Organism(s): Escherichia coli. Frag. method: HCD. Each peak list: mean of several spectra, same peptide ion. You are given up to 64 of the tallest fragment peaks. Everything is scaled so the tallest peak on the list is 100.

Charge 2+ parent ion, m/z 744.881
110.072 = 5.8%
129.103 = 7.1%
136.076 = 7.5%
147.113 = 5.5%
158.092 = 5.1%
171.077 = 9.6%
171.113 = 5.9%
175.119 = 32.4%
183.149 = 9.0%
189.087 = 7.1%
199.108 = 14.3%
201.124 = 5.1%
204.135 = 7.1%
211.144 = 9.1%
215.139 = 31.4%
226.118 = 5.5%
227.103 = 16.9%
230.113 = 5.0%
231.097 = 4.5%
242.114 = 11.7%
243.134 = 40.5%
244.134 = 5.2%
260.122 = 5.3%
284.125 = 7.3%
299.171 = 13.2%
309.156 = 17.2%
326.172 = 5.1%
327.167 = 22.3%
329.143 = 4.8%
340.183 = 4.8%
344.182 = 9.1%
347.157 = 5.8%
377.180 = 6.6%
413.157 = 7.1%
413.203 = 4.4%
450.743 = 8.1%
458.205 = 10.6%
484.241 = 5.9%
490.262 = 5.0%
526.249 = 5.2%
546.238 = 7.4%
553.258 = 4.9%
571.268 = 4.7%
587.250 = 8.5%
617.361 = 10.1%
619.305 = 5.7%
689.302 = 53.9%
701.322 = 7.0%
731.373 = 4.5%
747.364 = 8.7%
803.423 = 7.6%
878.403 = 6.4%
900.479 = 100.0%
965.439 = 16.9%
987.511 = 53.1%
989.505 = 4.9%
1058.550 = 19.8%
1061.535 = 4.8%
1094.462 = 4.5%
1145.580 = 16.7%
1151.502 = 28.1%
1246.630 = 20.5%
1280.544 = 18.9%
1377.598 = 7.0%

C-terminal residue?
Arginine, symbol R.

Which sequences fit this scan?
1. LETSASPGESEILR, 99%

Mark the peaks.
* 175.119 = y1
* 617.361 = y5
* 803.423 = y7
* 900.479 = y8
* 450.743 = y8^2
* 987.511 = y9
* 1058.550 = y10
* 1145.580 = y11
* 1246.630 = y12
* 243.134 = b2
* 344.182 = b3
* 158.092 = y1-NH3
* 326.172 = b3-H2O
* 413.203 = b4-H2O
* 484.241 = b5-H2O
* 571.268 = b6-H2O
* 215.139 = a2
* 171.077 = TS-H2O internal
* 189.087 = TS internal
* 231.097 = ET internal
* 242.114 = SPG internal
* 260.122 = TSA internal
* 284.125 = PGE internal
* 347.157 = TSAS internal
* 244.134 = b2 13C

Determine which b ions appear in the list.
b2 and b3.

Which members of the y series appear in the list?
y1, y5, y7, y8, y9, y10, y11 and y12.

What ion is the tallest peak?
The signal at m/z 900.479 is annotated y8: the last 8 residues (PGESEILR), charge 1+.